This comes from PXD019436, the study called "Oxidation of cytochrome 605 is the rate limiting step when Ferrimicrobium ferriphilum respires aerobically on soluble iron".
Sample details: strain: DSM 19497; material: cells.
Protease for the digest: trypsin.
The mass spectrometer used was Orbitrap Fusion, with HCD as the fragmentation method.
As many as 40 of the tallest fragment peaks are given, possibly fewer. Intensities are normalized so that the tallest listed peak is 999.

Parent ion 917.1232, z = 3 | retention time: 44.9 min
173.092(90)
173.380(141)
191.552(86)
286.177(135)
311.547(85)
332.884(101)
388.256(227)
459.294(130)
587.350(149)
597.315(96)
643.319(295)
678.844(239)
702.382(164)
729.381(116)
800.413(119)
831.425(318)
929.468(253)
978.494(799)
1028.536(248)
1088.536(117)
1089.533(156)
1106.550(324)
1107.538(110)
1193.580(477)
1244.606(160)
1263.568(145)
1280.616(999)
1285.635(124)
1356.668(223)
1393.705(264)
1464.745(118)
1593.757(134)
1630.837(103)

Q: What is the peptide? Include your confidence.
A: TAIESINAEVQEALSSQFEDQAGAIK, probability 99%

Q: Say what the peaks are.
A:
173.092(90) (b2)
173.380(141) (none)
191.552(86) (none)
286.177(135) (b3)
311.547(85) (none)
332.884(101) (none)
388.256(227) (y4)
459.294(130) (y5)
587.350(149) (y6)
597.315(96) (none)
643.319(295) (none)
678.844(239) (none)
702.382(164) (y7)
729.381(116) (b7)
800.413(119) (b8)
831.425(318) (y8)
929.468(253) (b9)
978.494(799) (y9)
1028.536(248) (b10)
1088.536(117) (y10-H2O)
1089.533(156) (y10-NH3)
1106.550(324) (y10)
1107.538(110) (none)
1193.580(477) (y11)
1244.606(160) (none)
1263.568(145) (none)
1280.616(999) (y12)
1285.635(124) (b12)
1356.668(223) (b13)
1393.705(264) (y13)
1464.745(118) (y14)
1593.757(134) (none)
1630.837(103) (none)

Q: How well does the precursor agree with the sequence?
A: Calculation gives m/z 917.1224, hence an error of +0.9 ppm.

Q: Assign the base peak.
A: m/z 1280.616: y12, the last 12 residues (SSQFEDQAGAIK), charge 1+.